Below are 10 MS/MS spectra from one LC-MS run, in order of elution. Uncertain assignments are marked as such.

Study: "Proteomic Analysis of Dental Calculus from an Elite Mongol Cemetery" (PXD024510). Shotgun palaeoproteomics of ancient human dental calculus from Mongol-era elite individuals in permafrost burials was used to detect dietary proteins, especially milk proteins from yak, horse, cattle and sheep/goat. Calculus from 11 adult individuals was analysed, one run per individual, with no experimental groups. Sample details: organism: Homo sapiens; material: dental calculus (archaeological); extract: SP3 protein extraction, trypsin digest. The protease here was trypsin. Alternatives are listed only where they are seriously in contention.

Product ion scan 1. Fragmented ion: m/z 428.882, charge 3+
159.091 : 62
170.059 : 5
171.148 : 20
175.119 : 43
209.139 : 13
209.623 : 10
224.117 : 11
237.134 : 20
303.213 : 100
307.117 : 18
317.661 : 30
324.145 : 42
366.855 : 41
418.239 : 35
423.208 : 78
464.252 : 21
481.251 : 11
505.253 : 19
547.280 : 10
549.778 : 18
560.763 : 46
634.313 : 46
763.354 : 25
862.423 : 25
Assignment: WHVVESEDKR
Confidence in the match: firm
Assigned peaks:
159.091 : 62 imm(W)
170.059 : 5 ?
171.148 : 20 ?
175.119 : 43 y1
209.139 : 13 internal HV-CO
209.623 : 10 y3 2+
224.117 : 11 ?
237.134 : 20 internal HV
303.213 : 100 y2
307.117 : 18 ?
317.661 : 30 y5 2+
324.145 : 42 b2
366.855 : 41 y9 3+
418.239 : 35 y3
423.208 : 78 b3
464.252 : 21 ?
481.251 : 11 y8 2+
505.253 : 19 ?
547.280 : 10 y4
549.778 : 18 y9 2+
560.763 : 46 ?
634.313 : 46 y5
763.354 : 25 y6
862.423 : 25 y7

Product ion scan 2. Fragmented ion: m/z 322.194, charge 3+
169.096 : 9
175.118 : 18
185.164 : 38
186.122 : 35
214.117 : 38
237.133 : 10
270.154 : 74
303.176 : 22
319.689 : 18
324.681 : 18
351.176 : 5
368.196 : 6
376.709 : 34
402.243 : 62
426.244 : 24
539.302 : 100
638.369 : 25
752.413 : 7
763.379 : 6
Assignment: LVNVHVQR
Confidence in the match: firm
Assigned peaks:
169.096 : 9 ?
175.118 : 18 y1
185.164 : 38 a2
186.122 : 35 internal VN-CO
214.117 : 38 internal VN
237.133 : 10 internal VH
270.154 : 74 y4 2+
303.176 : 22 y2
319.689 : 18 y5 2+
324.681 : 18 ?
351.176 : 5 internal NVH
368.196 : 6 y6-NH3 2+
376.709 : 34 y6 2+
402.243 : 62 y3
426.244 : 24 y7 2+
539.302 : 100 y4
638.369 : 25 y5
752.413 : 7 y6
763.379 : 6 ?

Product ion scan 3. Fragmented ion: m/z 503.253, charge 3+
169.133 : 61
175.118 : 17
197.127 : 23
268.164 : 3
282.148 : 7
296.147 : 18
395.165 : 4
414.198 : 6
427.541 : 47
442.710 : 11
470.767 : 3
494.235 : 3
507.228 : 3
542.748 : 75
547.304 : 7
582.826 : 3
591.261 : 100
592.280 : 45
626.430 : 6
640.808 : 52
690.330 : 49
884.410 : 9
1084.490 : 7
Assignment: GGLPVAEGHVGAC[+57.0215]QR
Confidence in the match: firm
Assigned peaks:
169.133 : 61 internal PV-CO
175.118 : 17 y1
197.127 : 23 internal PV
268.164 : 3 internal GLP
282.148 : 7 ?
296.147 : 18 ?
395.165 : 4 internal AEGH
414.198 : 6 y7 2+
427.541 : 47 y12 3+
442.710 : 11 y8 2+
470.767 : 3 ?
494.235 : 3 ?
507.228 : 3 y9 2+
542.748 : 75 y10 2+
547.304 : 7 ?
582.826 : 3 ?
591.261 : 100 y5
592.280 : 45 y11 2+
626.430 : 6 ?
640.808 : 52 y12 2+
690.330 : 49 y6
884.410 : 9 y8
1084.490 : 7 y10

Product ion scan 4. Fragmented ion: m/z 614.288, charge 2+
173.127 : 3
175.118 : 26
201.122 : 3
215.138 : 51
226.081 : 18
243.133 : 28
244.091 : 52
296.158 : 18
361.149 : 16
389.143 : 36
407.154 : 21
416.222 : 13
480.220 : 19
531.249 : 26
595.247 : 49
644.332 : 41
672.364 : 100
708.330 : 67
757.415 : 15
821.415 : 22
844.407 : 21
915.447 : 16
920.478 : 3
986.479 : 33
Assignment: ENYLIDSM[+15.9949]AR
Confidence in the match: firm
Assigned peaks:
173.127 : 3 ?
175.118 : 26 y1
201.122 : 3 ?
215.138 : 51 ?
226.081 : 18 b2-H2O
243.133 : 28 ?
244.091 : 52 b2
296.158 : 18 ?
361.149 : 16 ?
389.143 : 36 b3-H2O
407.154 : 21 b3
416.222 : 13 y4-CH4SO
480.220 : 19 y4
531.249 : 26 y5-CH4SO
595.247 : 49 y5
644.332 : 41 y6-CH4SO
672.364 : 100 ?
708.330 : 67 y6
757.415 : 15 y7-CH4SO
821.415 : 22 y7
844.407 : 21 ?
915.447 : 16 ?
920.478 : 3 y8-CH4SO
986.479 : 33 ?

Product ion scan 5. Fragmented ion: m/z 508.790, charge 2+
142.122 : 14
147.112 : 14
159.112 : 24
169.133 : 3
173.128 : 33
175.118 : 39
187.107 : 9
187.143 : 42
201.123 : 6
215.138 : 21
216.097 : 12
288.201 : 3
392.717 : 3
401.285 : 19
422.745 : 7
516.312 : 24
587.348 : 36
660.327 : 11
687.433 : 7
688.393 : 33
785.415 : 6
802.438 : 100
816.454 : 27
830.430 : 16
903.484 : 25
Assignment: LTNTADLIR
Confidence in the match: tentative
Could also be: LTNTADIIR, tentative
Assigned peaks, assuming the first:
142.122 : 14 ?
147.112 : 14 ?
159.112 : 24 ?
169.133 : 3 ?
173.128 : 33 ?
175.118 : 39 y1
187.107 : 9 ?
187.143 : 42 a2
201.123 : 6 ?
215.138 : 21 b2
216.097 : 12 internal TN
288.201 : 3 y2
392.717 : 3 y7-H2O 2+
401.285 : 19 y3
422.745 : 7 ?
516.312 : 24 y4
587.348 : 36 y5
660.327 : 11 ?
687.433 : 7 ?
688.393 : 33 y6
785.415 : 6 y7-NH3
802.438 : 100 y7
816.454 : 27 ?
830.430 : 16 ?
903.484 : 25 y8

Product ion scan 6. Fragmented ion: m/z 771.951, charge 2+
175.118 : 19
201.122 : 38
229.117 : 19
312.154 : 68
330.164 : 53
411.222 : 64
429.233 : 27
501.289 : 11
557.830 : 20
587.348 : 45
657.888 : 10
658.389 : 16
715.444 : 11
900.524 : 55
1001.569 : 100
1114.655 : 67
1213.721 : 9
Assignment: DLTVITGQKPTITR
Confidence in the match: good
Assigned peaks:
175.118 : 19 y1
201.122 : 38 a2
229.117 : 19 b2
312.154 : 68 b3-H2O
330.164 : 53 b3
411.222 : 64 b4-H2O
429.233 : 27 b4
501.289 : 11 y9 2+
557.830 : 20 y10 2+
587.348 : 45 y5
657.888 : 10 y12 2+
658.389 : 16 y12 2+ 13C
715.444 : 11 y6
900.524 : 55 y8
1001.569 : 100 y9
1114.655 : 67 y10
1213.721 : 9 y11

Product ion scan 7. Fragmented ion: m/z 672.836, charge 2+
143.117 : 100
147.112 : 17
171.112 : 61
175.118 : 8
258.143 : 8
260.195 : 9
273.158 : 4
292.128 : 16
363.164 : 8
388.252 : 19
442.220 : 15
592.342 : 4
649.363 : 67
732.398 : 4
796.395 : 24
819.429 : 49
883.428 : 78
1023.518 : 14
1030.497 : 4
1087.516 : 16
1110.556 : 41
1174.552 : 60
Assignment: AVSGFSM[+15.9949]GGFGALK
Confidence in the match: firm
Assigned peaks:
143.117 : 100 a2
147.112 : 17 y1
171.112 : 61 b2
175.118 : 8 ?
258.143 : 8 b3
260.195 : 9 y2
273.158 : 4 ?
292.128 : 16 internal SGF
363.164 : 8 ?
388.252 : 19 y4
442.220 : 15 y9 2+
592.342 : 4 y6
649.363 : 67 y7
732.398 : 4 y8-CH4SO
796.395 : 24 y8
819.429 : 49 y9-CH4SO
883.428 : 78 y9
1023.518 : 14 y11-CH4SO
1030.497 : 4 y10
1087.516 : 16 y11
1110.556 : 41 y12-CH4SO
1174.552 : 60 y12

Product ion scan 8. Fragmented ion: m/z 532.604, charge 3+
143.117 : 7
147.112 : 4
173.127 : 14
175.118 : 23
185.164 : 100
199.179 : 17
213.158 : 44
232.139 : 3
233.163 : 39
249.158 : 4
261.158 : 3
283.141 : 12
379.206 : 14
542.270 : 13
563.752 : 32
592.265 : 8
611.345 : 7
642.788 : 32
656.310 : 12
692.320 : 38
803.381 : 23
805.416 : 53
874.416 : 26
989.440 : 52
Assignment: VLVTGHDAFNYFGR
Confidence in the match: firm
Assigned peaks:
143.117 : 7 ?
147.112 : 4 ?
173.127 : 14 ?
175.118 : 23 y1
185.164 : 100 a2
199.179 : 17 ?
213.158 : 44 b2
232.139 : 3 y2
233.163 : 39 ?
249.158 : 4 ?
261.158 : 3 ?
283.141 : 12 ?
379.206 : 14 y3
542.270 : 13 y4
563.752 : 32 y9 2+
592.265 : 8 y10 2+
611.345 : 7 ?
642.788 : 32 y11 2+
656.310 : 12 y5
692.320 : 38 y12 2+
803.381 : 23 y6
805.416 : 53 ?
874.416 : 26 y7
989.440 : 52 y8

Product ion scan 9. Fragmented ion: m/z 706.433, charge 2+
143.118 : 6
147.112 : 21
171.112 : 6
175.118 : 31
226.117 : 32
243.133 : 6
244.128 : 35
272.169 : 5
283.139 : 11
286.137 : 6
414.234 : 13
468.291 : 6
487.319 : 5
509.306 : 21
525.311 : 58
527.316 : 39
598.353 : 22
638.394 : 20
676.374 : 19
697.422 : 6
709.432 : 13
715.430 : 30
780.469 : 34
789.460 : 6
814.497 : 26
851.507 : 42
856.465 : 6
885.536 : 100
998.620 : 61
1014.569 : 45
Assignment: VADKLAVIDNLLK
Confidence in the match: firm
Assigned peaks:
143.118 : 6 a2
147.112 : 21 y1
171.112 : 6 b2
175.118 : 31 ?
226.117 : 32 ?
243.133 : 6 ?
244.128 : 35 internal DK
272.169 : 5 ?
283.139 : 11 ?
286.137 : 6 b3
414.234 : 13 b4
468.291 : 6 ?
487.319 : 5 y4
509.306 : 21 b5-H2O
525.311 : 58 ?
527.316 : 39 b5
598.353 : 22 b6
638.394 : 20 ?
676.374 : 19 ?
697.422 : 6 b7
709.432 : 13 ?
715.430 : 30 y6
780.469 : 34 ?
789.460 : 6 ?
814.497 : 26 y7
851.507 : 42 ?
856.465 : 6 ?
885.536 : 100 y8
998.620 : 61 y9
1014.569 : 45 ?

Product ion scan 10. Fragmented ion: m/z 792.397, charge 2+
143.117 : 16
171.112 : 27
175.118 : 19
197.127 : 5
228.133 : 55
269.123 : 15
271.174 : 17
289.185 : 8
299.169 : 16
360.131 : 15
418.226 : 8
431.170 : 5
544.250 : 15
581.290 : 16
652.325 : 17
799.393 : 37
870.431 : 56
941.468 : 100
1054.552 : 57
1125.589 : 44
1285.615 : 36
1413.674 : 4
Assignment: VAGAC[+57.0215]ALAAFAYEAAK
Confidence in the match: firm
Assigned peaks:
143.117 : 16 a2
171.112 : 27 b2
175.118 : 19 ?
197.127 : 5 ?
228.133 : 55 b3
269.123 : 15 ?
271.174 : 17 y3-H2O
289.185 : 8 y3
299.169 : 16 b4
360.131 : 15 internal AGAC[+57.0215]
418.226 : 8 y4
431.170 : 5 ?
544.250 : 15 ?
581.290 : 16 y5
652.325 : 17 y6
799.393 : 37 y7
870.431 : 56 y8
941.468 : 100 y9
1054.552 : 57 y10
1125.589 : 44 y11
1285.615 : 36 y12
1413.674 : 4 y14